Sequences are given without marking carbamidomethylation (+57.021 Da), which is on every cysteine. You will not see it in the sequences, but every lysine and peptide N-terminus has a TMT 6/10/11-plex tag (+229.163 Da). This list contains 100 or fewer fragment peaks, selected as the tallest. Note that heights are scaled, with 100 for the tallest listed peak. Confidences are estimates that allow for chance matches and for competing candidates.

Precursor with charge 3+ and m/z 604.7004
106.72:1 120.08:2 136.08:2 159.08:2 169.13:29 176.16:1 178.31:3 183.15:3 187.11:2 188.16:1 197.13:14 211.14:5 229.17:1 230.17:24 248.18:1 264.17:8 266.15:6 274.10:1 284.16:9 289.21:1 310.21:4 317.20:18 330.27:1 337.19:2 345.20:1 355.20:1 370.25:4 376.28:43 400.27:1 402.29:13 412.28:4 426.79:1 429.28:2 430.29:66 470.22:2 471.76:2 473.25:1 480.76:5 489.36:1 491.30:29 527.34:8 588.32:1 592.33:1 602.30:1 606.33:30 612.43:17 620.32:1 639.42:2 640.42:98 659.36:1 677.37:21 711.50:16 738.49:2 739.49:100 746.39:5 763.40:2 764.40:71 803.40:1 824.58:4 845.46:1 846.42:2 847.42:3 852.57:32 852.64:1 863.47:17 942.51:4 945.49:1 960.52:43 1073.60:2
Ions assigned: 376.28 -> y1+ +K; 491.30 -> y2+ +D; 606.33 -> y3+ +D; 677.37 -> y4+ +A; 764.40 -> y5+ +S; 863.47 -> y6+ +V; 960.52 -> y7+ +P; 480.76 -> y7++; 1073.60 -> y8+ +L; 317.20 -> b1+ +S; 430.29 -> b2+ +I; 527.34 -> b3+ +P; 640.42 -> b4+ +I; 739.49 -> b5+ +V; 852.57 -> b6+ +L; 588.32 -> y3-H2O+; 659.36 -> y4-H2O+; 746.39 -> y5-H2O+; 845.46 -> y6-H2O+; 942.51 -> y7-H2O+; 471.76 -> y7-H2O++; 412.28 -> b2-H2O+; 289.21 -> a1+; 402.29 -> a2+; 612.43 -> a4+; 711.50 -> a5+; 824.58 -> a6+; 159.08 -> int(SA); 169.13 -> int(PV-CO); 183.15 -> int(IP-CO); 187.11 -> int(VS); 197.13 -> int(PV); 211.14 -> int(IP); 266.15 -> int(PVS-H2O); 274.10 -> int(SAD); 284.16 -> int(PVS); 310.21 -> int(PIV); 355.20 -> int(PVSA); 470.22 -> int(PVSAD); 230.17 -> whole tag
ID: SIPIVLPVSADDK, almost certain
Formula: C77[13C]8H144N16[15N]2O24 | Theoretical neutral mass: 1811.0810 Da | Backbone bonds with an ion: 12 of 12 | Observed mass: 1811.079 Da | Termini: one end was not made by the enzyme | Order taken from the database: none

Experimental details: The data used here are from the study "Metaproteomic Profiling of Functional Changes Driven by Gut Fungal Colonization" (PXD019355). The sample derives from Mus musculus. The enzyme used for digestion was trypsin. Mass spectrometer Orbitrap Fusion Lumos, fragmentation HCD.